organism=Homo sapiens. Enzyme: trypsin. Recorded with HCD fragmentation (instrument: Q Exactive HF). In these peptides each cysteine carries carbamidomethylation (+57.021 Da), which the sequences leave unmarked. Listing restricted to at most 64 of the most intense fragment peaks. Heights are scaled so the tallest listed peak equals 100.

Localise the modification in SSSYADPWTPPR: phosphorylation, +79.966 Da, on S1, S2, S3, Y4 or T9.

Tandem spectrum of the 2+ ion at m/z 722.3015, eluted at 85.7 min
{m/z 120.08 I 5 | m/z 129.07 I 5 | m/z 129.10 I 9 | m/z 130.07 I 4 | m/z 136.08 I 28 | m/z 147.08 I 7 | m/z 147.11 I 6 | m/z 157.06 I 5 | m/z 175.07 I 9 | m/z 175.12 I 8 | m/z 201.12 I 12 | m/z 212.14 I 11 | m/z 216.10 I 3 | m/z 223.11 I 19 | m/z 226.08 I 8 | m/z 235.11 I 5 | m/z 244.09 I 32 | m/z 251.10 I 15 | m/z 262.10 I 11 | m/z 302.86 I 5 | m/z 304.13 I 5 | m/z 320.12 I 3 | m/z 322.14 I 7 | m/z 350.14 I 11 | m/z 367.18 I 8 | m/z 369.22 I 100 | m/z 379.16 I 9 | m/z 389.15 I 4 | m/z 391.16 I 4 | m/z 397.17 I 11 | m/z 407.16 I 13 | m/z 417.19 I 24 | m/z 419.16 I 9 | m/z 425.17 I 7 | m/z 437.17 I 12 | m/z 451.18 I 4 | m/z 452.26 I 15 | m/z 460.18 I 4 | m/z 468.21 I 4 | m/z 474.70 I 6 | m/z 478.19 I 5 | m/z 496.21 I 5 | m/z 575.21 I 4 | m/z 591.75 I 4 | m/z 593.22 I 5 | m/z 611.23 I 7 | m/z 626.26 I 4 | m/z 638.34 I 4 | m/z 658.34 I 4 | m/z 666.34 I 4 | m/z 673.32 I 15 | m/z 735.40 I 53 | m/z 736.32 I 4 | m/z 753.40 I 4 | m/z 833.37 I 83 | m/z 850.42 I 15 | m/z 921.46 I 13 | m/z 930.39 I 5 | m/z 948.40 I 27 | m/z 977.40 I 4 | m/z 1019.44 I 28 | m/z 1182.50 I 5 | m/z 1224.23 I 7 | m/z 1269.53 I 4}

The modified site is T9, giving SSSYADPWT(+79.97)PPR. There is a fit between y6 at 833.37, y7 at 948.40 and y8 at 1019.44 and T9, and none between y6 at 833.37, y7 at 948.40 and y8 at 1019.44 and Y4. Localization to T9 is in line with y6 at 833.37, y7 at 948.40 and y8 at 1019.44; localization to S3 is not. Localization to T9 is in line with y6 at 833.37, y7 at 948.40 and y8 at 1019.44; localization to S2 is not.

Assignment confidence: 99%
Ions assigned:
- 136.08: Imm-Y
- 147.08: a2
- 157.06: b2-H2O
- 175.07: b2
- 175.12: y1
- 223.11: int(SY-CO)
- 235.11: int(YA)
- 244.09: b3-H2O
- 251.10: int(SY)
- 262.10: b3
- 304.13: int(SYA-H2O)
- 322.14: int(SYA)
- 350.14: int(YAD)
- 369.22: y3
- 397.17: a4
- 407.16: b4-H2O
- 417.19: y6^2+
- 425.17: b4
- 437.17: int(SYAD)
- 452.26: y4-H3PO4
- 468.21: a5
- 474.70: y7^2+
- 478.19: b5-H2O
- 496.21: b5
- 591.75: y9^2+
- 593.22: b6-H2O
- 611.23: b6
- 626.26: y10-H2O^2+
- 638.34: y5-H3PO4
- 673.32: prec-H3PO4^2+
- 735.40: y6-H3PO4
- 736.32: y5
- 833.37: y6
- 850.42: y7-H3PO4
- 921.46: y8-H3PO4
- 930.39: y7-H2O
- 948.40: y7
- 977.40: b9-H3PO4
- 1019.44: y8
- 1182.50: y9
- 1269.53: y10